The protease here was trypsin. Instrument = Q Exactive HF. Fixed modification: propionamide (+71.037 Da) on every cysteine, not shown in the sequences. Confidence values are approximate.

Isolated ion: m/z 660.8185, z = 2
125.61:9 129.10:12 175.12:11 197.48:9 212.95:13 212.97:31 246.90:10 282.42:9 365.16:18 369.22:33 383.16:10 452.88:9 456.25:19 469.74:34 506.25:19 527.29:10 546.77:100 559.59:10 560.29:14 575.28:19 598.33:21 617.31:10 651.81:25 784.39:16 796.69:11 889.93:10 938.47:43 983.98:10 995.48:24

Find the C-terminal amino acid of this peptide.
The residue is arginine (R).

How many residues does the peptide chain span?
16 residues long.

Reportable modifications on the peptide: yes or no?
None to report.

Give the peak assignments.
546.77 y12++ | 938.47 y10 | 469.74 y10++ | 369.22 y3 | 651.81 p-H2O++ | 995.48 y11 | 598.33 y6 | 456.25 y4 | 575.28 y13++ | 365.16 b6-H2O | 784.39 y8 | 175.12 y1 | 383.16 b6 | 527.29 y5

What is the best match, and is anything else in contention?
GGGGPGPGGEAASPPR - near certain, 99%

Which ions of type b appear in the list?
b6.